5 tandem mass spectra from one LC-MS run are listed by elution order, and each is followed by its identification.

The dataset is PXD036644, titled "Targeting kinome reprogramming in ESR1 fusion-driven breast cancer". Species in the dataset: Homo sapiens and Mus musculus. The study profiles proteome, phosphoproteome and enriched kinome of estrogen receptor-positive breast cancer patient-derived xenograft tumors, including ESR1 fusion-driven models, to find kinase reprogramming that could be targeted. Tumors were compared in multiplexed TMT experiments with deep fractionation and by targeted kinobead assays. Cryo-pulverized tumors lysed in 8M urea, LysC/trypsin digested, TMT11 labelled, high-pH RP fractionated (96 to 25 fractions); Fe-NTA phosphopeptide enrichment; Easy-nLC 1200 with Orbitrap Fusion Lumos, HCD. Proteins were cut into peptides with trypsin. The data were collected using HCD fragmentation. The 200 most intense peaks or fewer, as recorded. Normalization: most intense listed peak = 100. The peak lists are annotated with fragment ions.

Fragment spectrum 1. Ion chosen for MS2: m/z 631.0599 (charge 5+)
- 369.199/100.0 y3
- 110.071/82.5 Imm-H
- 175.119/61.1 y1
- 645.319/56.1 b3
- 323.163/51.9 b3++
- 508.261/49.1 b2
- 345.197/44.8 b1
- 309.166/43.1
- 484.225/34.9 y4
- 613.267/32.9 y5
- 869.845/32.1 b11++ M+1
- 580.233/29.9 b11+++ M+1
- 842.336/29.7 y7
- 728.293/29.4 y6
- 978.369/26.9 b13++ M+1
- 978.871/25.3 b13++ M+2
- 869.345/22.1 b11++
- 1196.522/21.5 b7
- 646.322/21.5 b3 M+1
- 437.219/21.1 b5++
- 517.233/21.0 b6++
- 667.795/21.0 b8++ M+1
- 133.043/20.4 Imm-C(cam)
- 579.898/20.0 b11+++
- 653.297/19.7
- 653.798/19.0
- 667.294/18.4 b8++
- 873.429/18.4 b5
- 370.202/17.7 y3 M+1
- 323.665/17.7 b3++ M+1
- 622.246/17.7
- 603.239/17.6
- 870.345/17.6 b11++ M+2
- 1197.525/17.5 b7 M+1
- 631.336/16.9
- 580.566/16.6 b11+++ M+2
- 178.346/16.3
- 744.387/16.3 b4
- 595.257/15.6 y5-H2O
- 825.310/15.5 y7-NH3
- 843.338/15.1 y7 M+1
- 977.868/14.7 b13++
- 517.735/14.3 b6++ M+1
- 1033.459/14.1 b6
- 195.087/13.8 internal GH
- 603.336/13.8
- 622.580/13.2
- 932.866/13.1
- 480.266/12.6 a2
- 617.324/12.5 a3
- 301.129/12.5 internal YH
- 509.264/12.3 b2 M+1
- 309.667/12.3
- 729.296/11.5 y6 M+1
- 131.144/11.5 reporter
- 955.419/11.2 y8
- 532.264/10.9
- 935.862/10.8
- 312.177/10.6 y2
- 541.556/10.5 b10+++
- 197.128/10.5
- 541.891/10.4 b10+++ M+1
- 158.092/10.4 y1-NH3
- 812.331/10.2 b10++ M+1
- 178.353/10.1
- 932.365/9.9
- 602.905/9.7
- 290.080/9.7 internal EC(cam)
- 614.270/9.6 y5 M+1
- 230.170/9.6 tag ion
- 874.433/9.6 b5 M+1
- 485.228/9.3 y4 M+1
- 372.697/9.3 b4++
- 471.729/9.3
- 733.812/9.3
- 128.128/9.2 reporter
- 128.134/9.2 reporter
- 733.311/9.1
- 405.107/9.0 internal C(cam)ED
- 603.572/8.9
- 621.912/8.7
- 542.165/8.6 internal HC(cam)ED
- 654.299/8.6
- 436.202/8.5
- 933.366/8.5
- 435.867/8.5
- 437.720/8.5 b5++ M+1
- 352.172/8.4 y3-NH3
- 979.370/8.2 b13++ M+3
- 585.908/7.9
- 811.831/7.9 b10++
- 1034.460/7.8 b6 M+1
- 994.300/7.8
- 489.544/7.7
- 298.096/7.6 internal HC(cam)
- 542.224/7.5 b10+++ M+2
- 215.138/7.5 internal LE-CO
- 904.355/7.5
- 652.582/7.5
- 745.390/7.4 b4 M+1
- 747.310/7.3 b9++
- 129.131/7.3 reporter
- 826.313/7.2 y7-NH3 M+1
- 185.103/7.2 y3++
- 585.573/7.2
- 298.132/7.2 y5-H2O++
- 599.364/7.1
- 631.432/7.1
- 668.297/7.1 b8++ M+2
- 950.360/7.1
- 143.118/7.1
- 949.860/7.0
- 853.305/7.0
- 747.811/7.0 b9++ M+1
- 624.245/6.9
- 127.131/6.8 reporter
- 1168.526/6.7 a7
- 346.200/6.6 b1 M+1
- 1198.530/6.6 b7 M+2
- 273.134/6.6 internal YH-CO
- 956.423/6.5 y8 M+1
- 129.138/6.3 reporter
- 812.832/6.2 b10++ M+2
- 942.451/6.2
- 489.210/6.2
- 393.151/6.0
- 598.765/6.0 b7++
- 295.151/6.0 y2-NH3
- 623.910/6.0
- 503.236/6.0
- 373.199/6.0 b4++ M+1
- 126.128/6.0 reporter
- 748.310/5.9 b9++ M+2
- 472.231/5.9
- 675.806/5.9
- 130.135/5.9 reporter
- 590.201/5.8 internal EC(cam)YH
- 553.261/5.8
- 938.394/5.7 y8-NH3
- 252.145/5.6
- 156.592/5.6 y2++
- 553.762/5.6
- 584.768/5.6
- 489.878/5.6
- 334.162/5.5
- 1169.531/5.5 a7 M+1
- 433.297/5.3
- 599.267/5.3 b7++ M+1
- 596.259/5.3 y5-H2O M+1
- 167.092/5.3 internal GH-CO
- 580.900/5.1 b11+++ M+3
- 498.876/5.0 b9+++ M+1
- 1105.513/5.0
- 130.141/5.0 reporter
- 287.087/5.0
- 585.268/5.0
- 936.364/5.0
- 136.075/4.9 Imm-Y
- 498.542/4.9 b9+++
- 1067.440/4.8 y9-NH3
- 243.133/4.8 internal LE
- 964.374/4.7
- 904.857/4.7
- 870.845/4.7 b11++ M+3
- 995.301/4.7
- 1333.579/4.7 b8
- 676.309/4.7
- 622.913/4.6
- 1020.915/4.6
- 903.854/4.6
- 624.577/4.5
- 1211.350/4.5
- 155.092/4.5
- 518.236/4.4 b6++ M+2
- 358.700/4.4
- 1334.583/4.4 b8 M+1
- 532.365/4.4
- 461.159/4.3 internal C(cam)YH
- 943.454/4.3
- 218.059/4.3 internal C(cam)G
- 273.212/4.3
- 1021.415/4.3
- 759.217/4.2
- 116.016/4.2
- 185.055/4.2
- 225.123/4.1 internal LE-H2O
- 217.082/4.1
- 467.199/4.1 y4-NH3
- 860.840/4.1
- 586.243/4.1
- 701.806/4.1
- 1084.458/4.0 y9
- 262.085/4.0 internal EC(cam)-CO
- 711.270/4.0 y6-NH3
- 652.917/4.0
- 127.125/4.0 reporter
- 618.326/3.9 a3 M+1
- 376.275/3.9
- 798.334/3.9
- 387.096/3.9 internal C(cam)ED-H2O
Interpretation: (tmt)-DYHVEC(cam)YHC(cam)EDC(cam)GLELNDEDGHR [99%]
Explained intensity: 72%
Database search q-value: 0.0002

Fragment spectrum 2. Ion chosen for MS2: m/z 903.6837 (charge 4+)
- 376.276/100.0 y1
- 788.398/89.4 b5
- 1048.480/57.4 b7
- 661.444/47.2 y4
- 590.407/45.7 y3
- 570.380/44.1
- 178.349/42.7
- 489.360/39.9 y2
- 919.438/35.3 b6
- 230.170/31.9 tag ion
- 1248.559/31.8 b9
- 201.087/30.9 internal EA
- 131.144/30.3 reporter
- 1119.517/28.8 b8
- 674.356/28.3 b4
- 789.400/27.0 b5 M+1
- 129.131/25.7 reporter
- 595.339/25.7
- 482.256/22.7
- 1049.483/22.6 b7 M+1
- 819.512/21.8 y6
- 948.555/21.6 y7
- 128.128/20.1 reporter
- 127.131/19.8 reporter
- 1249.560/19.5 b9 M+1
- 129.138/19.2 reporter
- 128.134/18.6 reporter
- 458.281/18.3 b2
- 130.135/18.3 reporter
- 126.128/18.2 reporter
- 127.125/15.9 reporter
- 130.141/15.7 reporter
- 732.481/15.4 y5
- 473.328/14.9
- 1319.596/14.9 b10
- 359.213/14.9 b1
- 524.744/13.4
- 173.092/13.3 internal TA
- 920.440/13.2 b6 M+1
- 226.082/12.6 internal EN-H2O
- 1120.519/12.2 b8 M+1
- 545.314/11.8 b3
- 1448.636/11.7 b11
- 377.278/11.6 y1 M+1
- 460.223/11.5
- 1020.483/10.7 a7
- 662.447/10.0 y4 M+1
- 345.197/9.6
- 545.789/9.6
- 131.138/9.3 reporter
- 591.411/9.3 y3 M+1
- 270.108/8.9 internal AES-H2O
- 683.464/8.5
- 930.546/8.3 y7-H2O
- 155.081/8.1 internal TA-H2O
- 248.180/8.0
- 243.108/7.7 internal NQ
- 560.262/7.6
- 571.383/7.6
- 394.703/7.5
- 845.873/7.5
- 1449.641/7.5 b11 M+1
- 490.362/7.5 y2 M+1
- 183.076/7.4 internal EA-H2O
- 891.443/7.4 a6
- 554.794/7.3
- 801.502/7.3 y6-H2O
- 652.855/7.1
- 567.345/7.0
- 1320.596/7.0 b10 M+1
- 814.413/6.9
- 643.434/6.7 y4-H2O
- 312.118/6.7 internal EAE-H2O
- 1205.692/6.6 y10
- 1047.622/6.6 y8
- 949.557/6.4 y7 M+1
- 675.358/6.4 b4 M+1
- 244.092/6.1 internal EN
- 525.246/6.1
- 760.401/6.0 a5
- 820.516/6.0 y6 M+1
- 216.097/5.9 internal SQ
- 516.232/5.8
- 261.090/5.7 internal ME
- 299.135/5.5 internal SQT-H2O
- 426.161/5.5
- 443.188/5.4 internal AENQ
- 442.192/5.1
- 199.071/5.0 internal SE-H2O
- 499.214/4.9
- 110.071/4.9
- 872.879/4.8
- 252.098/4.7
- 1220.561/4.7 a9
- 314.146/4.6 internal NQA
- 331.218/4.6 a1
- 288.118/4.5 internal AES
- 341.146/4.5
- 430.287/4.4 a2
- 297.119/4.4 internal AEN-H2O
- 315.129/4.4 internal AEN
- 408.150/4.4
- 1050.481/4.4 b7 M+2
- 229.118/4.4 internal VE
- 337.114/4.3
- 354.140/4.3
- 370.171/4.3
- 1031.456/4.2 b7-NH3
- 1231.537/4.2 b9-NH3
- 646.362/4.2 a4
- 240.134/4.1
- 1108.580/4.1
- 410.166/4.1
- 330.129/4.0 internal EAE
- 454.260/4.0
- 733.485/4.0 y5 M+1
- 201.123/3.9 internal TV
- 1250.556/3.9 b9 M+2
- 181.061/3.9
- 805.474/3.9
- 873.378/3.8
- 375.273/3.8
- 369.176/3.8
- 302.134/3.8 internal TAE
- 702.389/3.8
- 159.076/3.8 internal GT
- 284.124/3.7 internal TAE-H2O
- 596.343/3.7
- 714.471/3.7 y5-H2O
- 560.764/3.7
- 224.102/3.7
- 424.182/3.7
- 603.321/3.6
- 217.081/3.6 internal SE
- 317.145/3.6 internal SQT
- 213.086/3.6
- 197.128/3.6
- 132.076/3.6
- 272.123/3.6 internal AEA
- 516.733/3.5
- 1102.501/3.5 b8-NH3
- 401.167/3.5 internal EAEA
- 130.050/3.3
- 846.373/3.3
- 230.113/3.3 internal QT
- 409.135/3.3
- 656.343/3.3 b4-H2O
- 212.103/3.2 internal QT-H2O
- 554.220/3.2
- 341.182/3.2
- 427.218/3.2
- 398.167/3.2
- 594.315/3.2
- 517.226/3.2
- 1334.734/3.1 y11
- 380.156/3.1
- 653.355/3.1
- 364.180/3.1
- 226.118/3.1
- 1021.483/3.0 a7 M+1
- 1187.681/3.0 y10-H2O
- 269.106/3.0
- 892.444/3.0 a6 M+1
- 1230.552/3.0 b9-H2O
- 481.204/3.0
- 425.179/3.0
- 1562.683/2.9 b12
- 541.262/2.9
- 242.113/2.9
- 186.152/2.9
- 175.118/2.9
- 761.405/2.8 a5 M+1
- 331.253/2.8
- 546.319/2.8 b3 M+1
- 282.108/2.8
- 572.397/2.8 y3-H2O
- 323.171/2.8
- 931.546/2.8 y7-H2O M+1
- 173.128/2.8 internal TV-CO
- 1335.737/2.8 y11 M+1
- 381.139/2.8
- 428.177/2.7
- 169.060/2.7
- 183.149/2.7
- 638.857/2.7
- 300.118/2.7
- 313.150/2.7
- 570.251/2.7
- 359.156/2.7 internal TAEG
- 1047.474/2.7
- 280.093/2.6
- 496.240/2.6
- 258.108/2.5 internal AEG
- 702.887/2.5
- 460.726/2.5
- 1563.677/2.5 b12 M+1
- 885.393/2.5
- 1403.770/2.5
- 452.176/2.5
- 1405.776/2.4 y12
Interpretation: (tmt)-EVSENMEAEAENQAESQTAEGTVESAATIK(tmt) [99%]
Explained intensity: 73%
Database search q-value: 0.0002
From protein: Nuclear autoantigenic sperm protein (Nasp, Q99MD9)
Taxon: Mus musculus

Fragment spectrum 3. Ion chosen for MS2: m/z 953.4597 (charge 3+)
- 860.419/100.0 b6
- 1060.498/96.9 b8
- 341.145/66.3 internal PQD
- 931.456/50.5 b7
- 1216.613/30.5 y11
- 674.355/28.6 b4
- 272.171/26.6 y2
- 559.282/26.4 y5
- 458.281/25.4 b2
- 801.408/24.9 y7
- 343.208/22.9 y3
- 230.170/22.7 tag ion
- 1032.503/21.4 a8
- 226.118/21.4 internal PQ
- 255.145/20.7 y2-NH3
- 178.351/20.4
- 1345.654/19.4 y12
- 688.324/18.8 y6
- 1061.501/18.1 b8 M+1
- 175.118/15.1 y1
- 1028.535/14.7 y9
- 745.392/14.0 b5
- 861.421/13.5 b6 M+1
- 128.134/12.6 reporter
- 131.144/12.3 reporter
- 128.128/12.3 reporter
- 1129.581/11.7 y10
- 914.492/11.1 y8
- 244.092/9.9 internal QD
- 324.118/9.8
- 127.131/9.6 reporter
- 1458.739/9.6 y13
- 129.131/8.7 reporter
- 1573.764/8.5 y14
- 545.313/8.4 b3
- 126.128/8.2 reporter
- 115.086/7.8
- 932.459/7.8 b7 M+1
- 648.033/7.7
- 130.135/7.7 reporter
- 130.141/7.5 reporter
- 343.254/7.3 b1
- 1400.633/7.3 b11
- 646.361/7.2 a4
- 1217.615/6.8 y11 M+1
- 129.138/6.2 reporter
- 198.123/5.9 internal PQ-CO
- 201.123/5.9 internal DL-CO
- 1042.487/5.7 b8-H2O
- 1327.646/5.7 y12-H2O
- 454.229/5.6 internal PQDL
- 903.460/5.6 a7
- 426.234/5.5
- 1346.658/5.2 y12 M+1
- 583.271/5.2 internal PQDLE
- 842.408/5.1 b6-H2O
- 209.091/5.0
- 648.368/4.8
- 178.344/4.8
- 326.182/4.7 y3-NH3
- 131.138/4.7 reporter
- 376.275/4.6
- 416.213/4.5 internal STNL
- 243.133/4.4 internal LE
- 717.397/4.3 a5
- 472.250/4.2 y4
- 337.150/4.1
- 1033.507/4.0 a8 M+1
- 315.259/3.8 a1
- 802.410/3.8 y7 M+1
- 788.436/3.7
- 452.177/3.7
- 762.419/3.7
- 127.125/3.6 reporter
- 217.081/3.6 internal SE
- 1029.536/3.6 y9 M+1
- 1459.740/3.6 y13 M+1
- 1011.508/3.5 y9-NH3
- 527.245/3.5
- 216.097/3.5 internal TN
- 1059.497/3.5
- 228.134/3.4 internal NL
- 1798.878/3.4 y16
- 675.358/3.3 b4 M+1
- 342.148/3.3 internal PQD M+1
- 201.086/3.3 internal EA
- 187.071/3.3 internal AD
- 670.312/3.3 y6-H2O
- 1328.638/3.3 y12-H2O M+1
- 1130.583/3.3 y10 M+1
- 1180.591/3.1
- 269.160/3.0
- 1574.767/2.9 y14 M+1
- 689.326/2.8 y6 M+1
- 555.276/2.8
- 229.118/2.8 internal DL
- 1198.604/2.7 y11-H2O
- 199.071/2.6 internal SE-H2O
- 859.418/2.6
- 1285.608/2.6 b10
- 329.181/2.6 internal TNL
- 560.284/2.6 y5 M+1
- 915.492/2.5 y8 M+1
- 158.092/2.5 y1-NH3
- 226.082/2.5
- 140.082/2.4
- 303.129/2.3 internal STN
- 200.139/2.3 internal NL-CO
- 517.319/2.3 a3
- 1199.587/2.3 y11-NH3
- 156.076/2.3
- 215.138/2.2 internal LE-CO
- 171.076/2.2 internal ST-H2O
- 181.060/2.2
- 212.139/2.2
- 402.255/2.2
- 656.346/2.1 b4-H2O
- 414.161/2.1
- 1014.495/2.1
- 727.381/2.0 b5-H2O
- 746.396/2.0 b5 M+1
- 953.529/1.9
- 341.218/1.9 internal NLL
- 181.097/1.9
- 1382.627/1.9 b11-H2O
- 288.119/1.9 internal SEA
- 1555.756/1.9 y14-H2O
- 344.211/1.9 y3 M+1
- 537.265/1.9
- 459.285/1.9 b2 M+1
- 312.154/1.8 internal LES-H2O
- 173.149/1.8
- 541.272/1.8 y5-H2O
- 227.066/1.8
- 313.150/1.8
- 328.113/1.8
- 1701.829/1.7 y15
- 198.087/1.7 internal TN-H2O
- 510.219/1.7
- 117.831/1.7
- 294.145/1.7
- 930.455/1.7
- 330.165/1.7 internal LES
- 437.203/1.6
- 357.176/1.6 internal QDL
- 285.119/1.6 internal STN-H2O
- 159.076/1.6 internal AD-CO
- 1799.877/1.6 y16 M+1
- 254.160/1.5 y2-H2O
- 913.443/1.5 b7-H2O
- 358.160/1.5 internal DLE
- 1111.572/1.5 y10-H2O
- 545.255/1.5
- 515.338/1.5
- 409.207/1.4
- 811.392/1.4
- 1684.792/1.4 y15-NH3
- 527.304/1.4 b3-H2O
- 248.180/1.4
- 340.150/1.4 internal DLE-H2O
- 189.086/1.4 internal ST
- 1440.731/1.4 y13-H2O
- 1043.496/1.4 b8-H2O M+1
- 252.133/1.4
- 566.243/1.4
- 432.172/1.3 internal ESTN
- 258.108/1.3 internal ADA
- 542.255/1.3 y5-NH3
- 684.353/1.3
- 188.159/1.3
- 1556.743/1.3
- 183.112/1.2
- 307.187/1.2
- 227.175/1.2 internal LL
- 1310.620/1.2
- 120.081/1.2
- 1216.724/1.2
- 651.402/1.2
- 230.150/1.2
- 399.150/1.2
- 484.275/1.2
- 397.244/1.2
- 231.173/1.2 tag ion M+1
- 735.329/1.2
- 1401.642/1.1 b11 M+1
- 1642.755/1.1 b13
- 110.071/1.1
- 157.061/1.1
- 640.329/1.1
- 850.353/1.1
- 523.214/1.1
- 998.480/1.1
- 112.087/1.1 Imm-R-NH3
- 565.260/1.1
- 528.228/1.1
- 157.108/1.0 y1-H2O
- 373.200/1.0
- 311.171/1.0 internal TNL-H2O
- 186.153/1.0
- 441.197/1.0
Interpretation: (tmt)-LDSEADAEPQDLESTNLLESEAPR [99%]
Explained intensity: 86%
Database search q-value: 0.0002
From protein: E3 ubiquitin-protein ligase TRIM47 (TRIM47, Q96LD4)
Taxon: Homo sapiens

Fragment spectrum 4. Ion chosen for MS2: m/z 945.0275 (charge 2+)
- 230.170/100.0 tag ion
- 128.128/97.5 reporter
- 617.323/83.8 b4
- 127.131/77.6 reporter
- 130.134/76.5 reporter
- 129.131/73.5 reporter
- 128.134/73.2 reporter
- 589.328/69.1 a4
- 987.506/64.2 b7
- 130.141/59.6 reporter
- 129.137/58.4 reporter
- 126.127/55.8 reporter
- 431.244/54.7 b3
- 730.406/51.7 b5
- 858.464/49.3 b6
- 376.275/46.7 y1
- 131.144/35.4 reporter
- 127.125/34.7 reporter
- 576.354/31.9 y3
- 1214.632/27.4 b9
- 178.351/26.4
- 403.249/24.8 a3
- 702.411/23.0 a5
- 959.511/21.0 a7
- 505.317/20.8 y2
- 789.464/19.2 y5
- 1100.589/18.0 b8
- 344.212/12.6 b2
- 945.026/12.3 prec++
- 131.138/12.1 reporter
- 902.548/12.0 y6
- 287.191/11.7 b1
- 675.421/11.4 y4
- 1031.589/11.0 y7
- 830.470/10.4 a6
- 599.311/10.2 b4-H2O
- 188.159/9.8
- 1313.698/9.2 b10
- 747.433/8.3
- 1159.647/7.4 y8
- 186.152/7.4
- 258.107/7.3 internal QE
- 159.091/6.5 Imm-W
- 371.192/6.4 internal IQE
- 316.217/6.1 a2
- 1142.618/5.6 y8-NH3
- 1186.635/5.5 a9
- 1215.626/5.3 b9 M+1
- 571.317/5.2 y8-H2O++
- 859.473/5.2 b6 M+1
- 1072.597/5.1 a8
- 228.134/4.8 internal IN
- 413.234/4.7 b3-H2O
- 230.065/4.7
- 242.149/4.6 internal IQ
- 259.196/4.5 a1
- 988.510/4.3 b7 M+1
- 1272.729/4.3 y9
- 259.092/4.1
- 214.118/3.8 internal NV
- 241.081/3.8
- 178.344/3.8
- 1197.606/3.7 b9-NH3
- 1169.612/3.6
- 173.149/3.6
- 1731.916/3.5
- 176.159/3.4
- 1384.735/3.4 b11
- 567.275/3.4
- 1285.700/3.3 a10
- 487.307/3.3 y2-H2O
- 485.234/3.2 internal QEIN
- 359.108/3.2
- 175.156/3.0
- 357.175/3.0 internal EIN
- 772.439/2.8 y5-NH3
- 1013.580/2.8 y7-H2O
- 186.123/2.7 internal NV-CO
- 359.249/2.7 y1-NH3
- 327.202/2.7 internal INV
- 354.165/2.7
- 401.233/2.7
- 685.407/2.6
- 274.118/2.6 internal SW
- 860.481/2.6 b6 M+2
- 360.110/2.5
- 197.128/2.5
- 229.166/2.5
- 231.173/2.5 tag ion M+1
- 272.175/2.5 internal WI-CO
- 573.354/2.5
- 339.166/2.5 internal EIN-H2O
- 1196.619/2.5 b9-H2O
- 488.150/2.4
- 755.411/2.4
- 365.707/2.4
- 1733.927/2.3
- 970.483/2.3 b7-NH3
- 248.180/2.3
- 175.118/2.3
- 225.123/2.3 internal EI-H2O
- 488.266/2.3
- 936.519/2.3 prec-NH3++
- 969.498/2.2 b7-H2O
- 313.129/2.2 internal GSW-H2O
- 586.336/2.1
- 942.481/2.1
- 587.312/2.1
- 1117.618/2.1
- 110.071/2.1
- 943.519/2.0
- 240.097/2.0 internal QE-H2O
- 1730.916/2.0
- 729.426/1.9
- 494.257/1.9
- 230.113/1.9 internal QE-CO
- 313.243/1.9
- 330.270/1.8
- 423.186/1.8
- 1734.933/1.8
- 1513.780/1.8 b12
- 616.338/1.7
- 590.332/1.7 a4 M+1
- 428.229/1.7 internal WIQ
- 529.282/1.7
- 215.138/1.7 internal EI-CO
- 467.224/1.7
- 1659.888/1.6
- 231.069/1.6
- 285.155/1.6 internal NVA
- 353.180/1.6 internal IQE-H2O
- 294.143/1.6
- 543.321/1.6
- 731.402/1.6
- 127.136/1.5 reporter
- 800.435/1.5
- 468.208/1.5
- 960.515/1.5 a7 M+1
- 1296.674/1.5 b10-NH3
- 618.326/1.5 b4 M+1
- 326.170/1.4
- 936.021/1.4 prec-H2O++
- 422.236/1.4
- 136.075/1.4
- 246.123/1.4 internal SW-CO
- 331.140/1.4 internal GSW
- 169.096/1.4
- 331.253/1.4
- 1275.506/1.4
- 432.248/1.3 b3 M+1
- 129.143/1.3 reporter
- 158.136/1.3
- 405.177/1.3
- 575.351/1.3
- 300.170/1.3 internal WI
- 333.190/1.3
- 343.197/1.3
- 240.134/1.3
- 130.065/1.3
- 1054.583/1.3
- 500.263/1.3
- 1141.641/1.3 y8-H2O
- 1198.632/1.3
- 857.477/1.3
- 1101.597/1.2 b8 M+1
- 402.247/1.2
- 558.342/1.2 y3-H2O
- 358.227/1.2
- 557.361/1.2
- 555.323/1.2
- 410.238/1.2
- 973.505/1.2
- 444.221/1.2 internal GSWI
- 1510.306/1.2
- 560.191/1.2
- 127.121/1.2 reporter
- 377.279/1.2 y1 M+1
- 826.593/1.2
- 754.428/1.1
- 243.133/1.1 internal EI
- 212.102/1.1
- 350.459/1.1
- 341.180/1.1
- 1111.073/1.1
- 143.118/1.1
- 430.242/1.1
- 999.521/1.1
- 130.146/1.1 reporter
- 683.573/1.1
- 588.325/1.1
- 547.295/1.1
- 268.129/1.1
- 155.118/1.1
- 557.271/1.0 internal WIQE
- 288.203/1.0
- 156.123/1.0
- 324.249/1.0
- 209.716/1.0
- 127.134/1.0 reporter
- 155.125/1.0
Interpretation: (tmt)-GGSWIQEINVAEK(tmt) [99%]
Explained intensity: 88%
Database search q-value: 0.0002
From protein: DNA-dependent protein kinase catalytic subunit (PRKDC, P78527)
Taxon: Homo sapiens

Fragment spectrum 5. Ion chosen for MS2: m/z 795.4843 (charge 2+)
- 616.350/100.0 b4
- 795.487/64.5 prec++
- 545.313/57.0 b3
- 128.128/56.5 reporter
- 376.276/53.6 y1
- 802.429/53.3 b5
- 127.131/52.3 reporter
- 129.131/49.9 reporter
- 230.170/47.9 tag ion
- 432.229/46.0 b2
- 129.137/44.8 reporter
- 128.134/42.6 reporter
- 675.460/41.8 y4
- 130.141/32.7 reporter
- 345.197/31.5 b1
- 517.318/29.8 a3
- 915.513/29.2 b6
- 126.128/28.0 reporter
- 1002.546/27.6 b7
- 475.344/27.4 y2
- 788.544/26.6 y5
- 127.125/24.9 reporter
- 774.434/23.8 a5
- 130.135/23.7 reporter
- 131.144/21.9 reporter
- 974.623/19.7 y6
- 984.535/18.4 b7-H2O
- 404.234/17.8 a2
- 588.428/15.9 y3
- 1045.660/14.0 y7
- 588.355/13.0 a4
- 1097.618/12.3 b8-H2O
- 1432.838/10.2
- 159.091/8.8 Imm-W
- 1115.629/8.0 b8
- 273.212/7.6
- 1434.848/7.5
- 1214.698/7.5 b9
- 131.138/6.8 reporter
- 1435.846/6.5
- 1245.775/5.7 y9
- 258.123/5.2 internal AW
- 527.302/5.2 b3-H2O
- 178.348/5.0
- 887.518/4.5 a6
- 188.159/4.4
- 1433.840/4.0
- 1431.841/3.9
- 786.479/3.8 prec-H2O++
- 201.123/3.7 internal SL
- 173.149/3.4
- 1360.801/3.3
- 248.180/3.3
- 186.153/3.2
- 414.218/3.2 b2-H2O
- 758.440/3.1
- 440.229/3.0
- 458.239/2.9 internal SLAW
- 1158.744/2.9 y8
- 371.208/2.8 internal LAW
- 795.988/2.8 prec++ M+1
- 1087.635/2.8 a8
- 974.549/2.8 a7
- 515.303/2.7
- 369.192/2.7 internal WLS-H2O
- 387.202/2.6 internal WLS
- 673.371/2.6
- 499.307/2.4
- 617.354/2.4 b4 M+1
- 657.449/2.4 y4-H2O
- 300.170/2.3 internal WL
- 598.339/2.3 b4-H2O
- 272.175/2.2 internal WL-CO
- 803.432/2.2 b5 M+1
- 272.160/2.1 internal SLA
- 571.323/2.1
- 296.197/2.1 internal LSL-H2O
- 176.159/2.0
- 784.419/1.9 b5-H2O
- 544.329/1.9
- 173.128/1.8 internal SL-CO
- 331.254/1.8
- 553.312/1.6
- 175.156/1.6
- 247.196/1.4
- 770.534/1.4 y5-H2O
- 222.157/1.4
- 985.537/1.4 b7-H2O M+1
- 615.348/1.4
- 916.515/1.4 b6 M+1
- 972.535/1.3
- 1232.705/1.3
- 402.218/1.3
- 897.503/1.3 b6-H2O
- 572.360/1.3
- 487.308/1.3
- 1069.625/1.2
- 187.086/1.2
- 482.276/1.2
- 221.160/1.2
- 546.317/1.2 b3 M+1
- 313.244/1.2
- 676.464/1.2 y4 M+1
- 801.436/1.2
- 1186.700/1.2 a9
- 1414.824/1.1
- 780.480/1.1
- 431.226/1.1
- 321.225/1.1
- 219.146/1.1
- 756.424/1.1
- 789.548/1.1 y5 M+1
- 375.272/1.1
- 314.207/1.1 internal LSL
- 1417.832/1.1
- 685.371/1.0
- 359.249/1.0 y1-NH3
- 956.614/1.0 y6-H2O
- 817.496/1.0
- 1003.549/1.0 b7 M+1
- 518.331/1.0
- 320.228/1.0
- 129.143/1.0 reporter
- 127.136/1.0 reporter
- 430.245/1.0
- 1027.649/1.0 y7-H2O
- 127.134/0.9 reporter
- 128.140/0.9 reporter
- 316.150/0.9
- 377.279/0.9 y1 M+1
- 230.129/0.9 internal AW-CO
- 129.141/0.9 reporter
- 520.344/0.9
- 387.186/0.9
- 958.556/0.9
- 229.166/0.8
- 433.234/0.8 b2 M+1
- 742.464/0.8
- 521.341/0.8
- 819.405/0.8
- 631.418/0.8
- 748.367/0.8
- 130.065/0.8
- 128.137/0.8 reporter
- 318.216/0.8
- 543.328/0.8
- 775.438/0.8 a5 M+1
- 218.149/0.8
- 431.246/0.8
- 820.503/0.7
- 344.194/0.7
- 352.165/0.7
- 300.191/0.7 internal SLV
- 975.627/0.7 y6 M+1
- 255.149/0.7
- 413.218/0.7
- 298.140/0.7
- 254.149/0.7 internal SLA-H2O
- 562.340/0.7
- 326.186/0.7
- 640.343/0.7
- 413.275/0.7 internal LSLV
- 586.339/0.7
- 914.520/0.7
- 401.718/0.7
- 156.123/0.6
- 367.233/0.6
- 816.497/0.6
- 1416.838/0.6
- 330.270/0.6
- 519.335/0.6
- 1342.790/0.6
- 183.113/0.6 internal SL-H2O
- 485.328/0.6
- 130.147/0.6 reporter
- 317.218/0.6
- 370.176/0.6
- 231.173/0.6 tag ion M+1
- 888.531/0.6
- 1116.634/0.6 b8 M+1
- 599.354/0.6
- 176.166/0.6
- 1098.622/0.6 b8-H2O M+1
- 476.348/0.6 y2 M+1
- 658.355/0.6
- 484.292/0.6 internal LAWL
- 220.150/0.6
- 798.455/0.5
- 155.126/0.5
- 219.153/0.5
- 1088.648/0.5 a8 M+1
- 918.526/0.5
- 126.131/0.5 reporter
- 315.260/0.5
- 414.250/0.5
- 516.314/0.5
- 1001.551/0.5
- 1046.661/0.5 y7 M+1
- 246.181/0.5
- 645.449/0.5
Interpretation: (tmt)-DSLAWLSLVK(tmt) [99%]
Explained intensity: 89%
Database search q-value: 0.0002
From protein: Deoxyribose-phosphate aldolase (DERA, Q9Y315)
Taxon: Homo sapiens